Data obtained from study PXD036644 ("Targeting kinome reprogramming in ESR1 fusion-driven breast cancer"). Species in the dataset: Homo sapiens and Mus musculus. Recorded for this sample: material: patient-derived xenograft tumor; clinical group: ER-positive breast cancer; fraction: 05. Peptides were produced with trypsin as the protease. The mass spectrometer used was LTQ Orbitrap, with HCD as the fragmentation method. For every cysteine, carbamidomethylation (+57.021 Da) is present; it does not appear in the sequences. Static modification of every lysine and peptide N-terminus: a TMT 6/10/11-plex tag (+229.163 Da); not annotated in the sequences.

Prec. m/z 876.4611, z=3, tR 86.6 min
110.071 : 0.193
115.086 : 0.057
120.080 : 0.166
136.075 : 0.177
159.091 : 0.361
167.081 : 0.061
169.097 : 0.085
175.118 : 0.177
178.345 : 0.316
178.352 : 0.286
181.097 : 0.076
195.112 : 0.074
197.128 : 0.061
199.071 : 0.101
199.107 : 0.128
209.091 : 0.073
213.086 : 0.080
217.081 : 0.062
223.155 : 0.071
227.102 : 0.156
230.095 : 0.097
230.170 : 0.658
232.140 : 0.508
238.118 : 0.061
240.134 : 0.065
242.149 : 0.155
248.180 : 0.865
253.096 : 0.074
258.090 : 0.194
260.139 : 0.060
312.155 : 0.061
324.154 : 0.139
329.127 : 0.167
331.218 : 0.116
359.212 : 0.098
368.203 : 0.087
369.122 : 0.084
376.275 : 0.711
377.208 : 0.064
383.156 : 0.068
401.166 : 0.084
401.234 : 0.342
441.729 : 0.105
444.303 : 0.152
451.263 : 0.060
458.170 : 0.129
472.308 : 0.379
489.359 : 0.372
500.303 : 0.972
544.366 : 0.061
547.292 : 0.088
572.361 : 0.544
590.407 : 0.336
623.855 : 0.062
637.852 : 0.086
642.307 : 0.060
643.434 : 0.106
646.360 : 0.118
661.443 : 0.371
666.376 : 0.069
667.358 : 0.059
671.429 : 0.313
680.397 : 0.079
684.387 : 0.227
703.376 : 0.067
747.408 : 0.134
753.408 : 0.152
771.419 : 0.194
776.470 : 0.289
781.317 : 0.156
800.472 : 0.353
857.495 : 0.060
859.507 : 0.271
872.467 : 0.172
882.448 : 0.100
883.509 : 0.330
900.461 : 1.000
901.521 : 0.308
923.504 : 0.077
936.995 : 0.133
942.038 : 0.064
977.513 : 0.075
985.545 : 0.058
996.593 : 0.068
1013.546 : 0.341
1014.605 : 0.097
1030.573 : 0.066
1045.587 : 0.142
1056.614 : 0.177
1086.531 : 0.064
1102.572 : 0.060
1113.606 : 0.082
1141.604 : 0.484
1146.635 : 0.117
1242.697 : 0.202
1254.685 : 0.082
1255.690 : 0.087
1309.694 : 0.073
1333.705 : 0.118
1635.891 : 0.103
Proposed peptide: GNVPSSELQIYTWM(ox)DATLK
Certainty: secure, 99%
Lower-ranked matches: none found
PTMs: oxidation on M14
Calculated monoisotopic mass: 2626.3718 Da
Matched intensity: 48%
Backbone bonds with an ion: 14 of 18
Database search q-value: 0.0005
Order not fixed by the main ion series: G1-N2, P4-S5, Y11-W13
Interpreted peaks: 136.08 (Imm-Y), 159.09 (Imm-W), 230.17 (cleaved tag), 376.28 (y(1)), 401.17 (internal PSSE), 401.23 (b(2)), 472.31 (a(3)), 489.36 (y(2)), 500.30 (b(3)), 590.41 (y(3)), 642.31 (internal PSSELQ), 643.43 (y(4)-18), 661.44 (y(4)), 666.38 (b(5)-18), 667.36 (b(5)-17), 684.39 (b(5)), 753.41 (b(6)-18), 771.42 (b(6)), 776.47 (y(5)), 859.51 (y(6)-64), 872.47 (a(7)), 882.45 (b(7)-18), 900.46 (b(7)), 923.50 (y(6)), 985.55 (a(8)), 1013.55 (b(8)), 1045.59 (y(7)-64), 1113.61 (a(9)), 1141.60 (b(9)), 1146.64 (y(8)-64), 1254.69 (b(10)), 1255.69 (b(10) M+1), 1309.69 (y(9)-64)